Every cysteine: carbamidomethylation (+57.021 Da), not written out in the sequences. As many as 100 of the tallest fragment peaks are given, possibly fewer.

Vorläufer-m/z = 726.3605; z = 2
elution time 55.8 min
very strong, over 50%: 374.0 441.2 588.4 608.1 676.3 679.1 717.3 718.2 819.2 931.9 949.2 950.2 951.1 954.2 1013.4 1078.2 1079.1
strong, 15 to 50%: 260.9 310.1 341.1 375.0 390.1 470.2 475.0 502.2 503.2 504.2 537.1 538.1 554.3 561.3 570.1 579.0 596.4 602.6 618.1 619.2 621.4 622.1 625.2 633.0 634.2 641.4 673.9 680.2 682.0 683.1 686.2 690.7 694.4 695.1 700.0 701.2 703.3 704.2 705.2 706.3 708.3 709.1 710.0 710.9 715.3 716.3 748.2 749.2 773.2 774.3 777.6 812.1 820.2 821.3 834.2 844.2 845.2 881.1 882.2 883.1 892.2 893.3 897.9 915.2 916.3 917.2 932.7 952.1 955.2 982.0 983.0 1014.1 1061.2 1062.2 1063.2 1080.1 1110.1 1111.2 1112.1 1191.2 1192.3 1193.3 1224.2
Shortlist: {"M[+15.9949]LIQMAETELEK": "very likely, 95%"}
Modified residues: oxidation on M1
Precursor mass error: +1.2 ppm
Intensity explained: 27%
Cleavages seen: 6 of 11
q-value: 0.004
Order not shown by the fragments: M1-L2, T8-K12
Peaks accounted for: y9 at 1078.2, b3 at 374.0, y8 at 950.2, y9 M+1 at 1079.1, y7 at 819.2, p-H2O(2+) at 717.3, y8 M+1 at 951.1, y6 at 748.2, y7 M+1 at 820.2, b2 at 260.9, y10 at 1191.2, b5 at 633.0, b3 M+1 at 375.0, b6 at 704.2, y10(2+) at 596.4, y5 at 619.2, y6 M+1 at 749.2, b4 at 502.2, b6-H2O at 686.2

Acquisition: Protease used: trypsin. Note that fragmentation was by CID. Fragment masses are of low resolution, good to about 0.5 m/z.